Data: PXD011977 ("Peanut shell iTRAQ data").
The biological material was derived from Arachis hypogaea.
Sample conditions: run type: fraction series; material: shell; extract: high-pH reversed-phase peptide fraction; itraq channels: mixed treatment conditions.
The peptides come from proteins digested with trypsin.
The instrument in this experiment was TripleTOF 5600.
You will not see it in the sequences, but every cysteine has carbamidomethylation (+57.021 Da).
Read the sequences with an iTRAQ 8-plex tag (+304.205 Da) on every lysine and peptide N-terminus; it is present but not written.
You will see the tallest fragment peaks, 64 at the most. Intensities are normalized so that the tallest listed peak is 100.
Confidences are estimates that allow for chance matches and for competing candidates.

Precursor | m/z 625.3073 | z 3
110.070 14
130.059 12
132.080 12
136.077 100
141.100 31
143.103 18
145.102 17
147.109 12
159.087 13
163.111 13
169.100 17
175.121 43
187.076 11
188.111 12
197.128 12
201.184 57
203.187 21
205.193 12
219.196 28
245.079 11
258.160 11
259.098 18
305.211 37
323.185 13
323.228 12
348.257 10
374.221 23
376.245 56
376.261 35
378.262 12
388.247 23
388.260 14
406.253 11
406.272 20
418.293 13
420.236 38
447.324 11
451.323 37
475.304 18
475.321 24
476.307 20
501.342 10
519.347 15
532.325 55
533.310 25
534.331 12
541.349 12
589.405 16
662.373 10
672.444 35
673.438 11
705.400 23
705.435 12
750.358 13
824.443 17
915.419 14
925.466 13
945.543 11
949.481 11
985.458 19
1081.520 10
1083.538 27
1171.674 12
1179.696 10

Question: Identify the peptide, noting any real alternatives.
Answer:
- TLADEDTYEPFLR (99%)

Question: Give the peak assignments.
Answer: 175.121 y1, 532.325 y4, 824.443 y6, 925.466 y7, 406.253 b1, 519.347 b2, 705.400 b4, 949.481 b6, 501.342 b2-H2O, 378.262 a1, 136.077 imm Y, 305.211 whole tag

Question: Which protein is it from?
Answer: V-type proton ATPase subunit H (Ahy_Scaffold1g106846, A0A444WSL6), residues 99 to 111.